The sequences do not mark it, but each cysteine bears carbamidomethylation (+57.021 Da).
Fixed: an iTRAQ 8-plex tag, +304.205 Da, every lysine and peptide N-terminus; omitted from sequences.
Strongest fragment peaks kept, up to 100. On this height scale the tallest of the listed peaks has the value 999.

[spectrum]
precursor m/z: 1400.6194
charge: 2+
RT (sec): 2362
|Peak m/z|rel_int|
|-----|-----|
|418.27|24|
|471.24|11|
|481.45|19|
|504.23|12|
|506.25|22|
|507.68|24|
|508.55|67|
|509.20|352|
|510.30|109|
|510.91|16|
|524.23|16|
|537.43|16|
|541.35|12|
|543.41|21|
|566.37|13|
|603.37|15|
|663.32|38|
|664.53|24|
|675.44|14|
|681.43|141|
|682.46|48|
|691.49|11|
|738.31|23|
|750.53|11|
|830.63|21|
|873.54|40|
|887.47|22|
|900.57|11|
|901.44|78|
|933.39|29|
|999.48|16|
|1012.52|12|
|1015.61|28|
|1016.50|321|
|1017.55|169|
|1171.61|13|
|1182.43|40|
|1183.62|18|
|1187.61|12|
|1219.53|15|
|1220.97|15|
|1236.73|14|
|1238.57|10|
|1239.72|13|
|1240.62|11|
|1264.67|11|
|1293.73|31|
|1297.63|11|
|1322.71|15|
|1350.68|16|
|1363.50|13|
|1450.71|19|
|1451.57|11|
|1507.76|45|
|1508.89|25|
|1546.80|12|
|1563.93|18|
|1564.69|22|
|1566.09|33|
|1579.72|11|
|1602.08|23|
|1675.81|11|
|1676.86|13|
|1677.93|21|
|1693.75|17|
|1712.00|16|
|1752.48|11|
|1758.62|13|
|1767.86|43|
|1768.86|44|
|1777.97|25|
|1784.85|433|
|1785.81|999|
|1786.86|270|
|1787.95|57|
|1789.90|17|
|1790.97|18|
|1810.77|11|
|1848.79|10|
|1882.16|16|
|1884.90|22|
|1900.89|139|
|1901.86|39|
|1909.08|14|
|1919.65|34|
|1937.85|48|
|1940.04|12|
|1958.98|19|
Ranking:
- GFGDGYN(+0.98)GYGGGPGGGNFGGSPGYGGGR (99%)
PTMs: deamidation on N7
Matched intensity: 41%
Backbone bonds with an ion: 7 of 27
Source protein: Heterogeneous nuclear ribonucleoproteins A2/B1 (Hnrnpa2b1, A7VJC2)
Residues: 239-266
Precursor neutral mass: 2799.224 Da
Order taken from the database: G1-D4, G8-Y9, G11-G15, G16-R28
Fragment ions: 509.20 y5 or b2; 681.43 b4; 682.46 b4 iso1; 738.31 b5; 873.54 a6; 901.44 b6; 1016.50 b7; 1017.55 b7 iso1; 1182.43 y13; 1183.62 y13 iso1; 1293.73 b10; 1507.76 y18; 1508.89 y18 iso1; 1564.69 y19; 1767.86 y21-NH3; 1768.86 y21-NH3 iso1; 1784.85 y21; 1919.65 b18-NH3

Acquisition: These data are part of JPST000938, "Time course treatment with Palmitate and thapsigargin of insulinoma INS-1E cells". Organism: Rattus rattus. The sample: material: INS-1E insulinoma cells; strain: INS-1E. The protease used was trypsin. Peptides were fragmented with CID and the spectra were recorded on LTQ Orbitrap Velos. Fragment tolerance: 0.5 m/z.